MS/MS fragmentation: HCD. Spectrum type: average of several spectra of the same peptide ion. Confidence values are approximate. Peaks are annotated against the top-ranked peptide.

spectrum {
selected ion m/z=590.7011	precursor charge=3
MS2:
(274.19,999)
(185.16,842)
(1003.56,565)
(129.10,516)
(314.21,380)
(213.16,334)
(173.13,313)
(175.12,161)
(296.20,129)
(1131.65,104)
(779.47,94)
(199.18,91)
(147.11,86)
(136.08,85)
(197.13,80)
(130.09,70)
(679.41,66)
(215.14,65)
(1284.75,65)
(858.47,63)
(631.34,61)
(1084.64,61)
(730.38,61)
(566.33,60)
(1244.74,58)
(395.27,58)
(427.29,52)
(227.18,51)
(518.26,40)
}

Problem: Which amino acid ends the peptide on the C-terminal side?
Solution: Arginine (R).

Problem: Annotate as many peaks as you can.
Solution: y1 +R (175.12); y2 +V (274.19); y4 +ED (518.26); y5 +L (631.34); y8 +PFK (1003.56); y9 +K (1131.65); y9++ (566.33); y10 +I (1244.74); y11++ +I (679.41); y13++ +TV (779.47); b2 +LV (213.16); b3 +T (314.21); b3-H2O (296.20); b4-H2O (395.27); a2 (185.16); internal-II-CO (199.18); internal-II (227.18); internal-TVII (427.29); internal-PFKLED (730.38)

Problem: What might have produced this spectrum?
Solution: LVTVIIKPFKLEDVR
Conf.: very high, 99%

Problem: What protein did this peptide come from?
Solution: Nitrogen regulatory protein GlnK (glnK, P0AC55), residues 3 to 17.

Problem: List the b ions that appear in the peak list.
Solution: b2 and b3.

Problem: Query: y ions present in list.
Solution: y1, y2, y4, y5, y8, y9, y10, y11 and y13.